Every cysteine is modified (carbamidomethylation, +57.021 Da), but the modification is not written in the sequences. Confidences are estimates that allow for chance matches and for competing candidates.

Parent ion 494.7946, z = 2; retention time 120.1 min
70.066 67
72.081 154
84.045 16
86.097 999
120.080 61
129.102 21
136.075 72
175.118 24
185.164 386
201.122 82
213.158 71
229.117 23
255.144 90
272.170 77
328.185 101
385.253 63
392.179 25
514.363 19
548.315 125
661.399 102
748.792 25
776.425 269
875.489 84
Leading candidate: IVDLYLPR (prob. 99%)
PTMs: none | Molecular formula: C47H77N11O12 | Mass error: -0.7 ppm | Explained intensity: 95% | Backbone bonds with an ion: 7 of 7 | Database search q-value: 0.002 | Order taken from the database: none
Labelled peaks: {"70.066": "immonium P", "72.081": "immonium V", "86.097": "immonium L/I", "136.075": "immonium Y", "175.118": "y1", "185.164": "a2", "201.122": "internal DL-CO", "213.158": "b2", "229.117": "internal DL", "255.144": "y2-NH3", "272.170": "y2", "328.185": "b3", "385.253": "y3", "392.179": "internal DLY", "548.315": "y4", "661.399": "y5", "776.425": "y6", "875.489": "y7"}

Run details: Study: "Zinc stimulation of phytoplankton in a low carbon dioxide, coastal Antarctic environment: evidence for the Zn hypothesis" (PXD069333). Sample conditions: organism: marine phytoplankton community (marine metagenome); material: seawater particulate biomass on GFF filter; setting: coastal Antarctic surface ocean, shipboard incubation. The enzyme used for digestion was trypsin. Acquisition instrument: Orbitrap Fusion.